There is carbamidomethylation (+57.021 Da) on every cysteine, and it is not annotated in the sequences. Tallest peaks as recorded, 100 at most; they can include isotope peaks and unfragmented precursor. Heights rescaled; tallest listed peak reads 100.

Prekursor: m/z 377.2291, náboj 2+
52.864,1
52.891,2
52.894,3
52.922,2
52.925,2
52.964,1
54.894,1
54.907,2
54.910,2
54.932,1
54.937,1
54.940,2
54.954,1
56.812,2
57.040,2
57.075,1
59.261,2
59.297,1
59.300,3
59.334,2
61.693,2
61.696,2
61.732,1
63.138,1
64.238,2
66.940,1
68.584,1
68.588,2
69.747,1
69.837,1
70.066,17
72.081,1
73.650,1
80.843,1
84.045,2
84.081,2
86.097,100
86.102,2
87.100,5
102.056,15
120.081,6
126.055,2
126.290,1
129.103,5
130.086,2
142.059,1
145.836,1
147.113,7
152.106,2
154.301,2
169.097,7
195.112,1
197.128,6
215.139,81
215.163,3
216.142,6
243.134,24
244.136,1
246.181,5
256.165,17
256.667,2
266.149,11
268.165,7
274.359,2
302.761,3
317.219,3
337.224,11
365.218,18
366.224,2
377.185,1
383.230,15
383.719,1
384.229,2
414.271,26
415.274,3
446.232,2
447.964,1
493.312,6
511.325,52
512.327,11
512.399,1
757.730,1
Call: LEPPAVK (98%)
Modified residues: none
Precursor error: +0.5 ppm
Matched intensity: 77%
Organism: Drosophila melanogaster
Observed mass: 752.444 Da
Fragment ions: [(147.113, "y1"), (246.181, "y2"), (317.219, "y3"), (414.271, "y4"), (511.325, "y5"), (256.165, "y5^2"), (243.134, "b2"), (129.103, "y1-H2O"), (130.086, "y1-NH3"), (215.139, "a2"), (169.097, "int. PA"), (195.112, "int. PP"), (266.149, "int. PPA"), (268.165, "int. PAV"), (365.218, "int. PPAV"), (70.066, "imm(P)"), (72.081, "imm(V)"), (84.045, "imm(E-H2O)"), (84.081, "imm(K-NH3)"), (86.097, "imm(L/I)"), (102.056, "imm(E)"), (87.100, "imm(L/I) isotope"), (216.142, "a2 isotope"), (244.136, "b2 isotope"), (256.667, "y5^2 isotope"), (366.224, "int. PPAV isotope"), (415.274, "y4 isotope"), (512.327, "y5 isotope")]

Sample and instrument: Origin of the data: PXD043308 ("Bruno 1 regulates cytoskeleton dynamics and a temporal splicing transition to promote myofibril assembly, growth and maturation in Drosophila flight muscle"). The sample was taken from Drosophila melanogaster. The sample: material: flight muscle. The proteins underwent trypsin digestion. The instrument in this experiment was Q Exactive HF; ions were fragmented by HCD.